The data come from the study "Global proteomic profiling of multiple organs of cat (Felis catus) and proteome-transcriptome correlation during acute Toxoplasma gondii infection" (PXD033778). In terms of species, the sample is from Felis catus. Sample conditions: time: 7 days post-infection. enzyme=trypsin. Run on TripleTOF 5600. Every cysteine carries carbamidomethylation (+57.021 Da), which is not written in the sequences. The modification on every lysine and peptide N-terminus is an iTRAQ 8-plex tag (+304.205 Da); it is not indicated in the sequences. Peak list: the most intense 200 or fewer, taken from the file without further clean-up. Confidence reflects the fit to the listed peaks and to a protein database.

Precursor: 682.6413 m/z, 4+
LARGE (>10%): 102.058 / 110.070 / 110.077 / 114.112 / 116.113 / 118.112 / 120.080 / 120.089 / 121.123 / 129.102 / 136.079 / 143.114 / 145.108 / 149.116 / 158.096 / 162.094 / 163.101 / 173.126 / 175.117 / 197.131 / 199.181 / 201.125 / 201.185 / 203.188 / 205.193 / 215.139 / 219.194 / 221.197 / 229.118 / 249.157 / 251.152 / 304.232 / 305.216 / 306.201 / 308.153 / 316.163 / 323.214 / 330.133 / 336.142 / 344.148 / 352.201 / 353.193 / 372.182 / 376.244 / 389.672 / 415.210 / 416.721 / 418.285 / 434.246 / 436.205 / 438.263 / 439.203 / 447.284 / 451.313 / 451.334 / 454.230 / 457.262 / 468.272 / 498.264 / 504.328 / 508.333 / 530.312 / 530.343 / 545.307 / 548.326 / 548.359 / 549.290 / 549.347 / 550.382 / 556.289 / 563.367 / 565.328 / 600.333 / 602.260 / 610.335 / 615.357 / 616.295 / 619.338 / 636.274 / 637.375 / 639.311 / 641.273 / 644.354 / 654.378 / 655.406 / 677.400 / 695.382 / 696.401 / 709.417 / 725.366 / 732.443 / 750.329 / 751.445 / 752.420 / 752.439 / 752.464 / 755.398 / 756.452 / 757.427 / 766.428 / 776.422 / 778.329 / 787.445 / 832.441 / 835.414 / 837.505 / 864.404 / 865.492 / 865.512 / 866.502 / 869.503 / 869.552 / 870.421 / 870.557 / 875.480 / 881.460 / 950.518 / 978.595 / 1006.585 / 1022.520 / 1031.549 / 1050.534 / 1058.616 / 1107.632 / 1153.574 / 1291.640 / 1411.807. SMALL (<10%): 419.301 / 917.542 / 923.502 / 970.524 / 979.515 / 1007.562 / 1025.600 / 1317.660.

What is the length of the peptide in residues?
A total of 20 residues.

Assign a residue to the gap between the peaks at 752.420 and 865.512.
The gap comes to 113.092. The residue that fits is leucine or isoleucine (L/I), residue mass 113.084.

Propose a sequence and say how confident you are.
  AATFGLILDDVSLTHLTFGK (99%)

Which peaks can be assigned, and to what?
y1 (451.313) | y2 (508.333) | y3 (655.406) | y4 (756.452) | y5 (869.552) | y6 (1006.585) | y7 (1107.632) | y9^2+ (654.378) | y13^2+ (875.480) | b1 (376.244) | b2 (447.284) | b3 (548.326) | b5 (752.420) | b6 (865.512) | b7 (978.595) | y7-18^2+ (545.307) | y14-17^2+ (923.502) | b3-18 (530.312) | b4-18 (677.400) | a6 (837.505) | H immonium (110.070) | tag reporter (114.112) | tag reporter (116.113) | tag reporter (118.112) | y5 13C (870.557)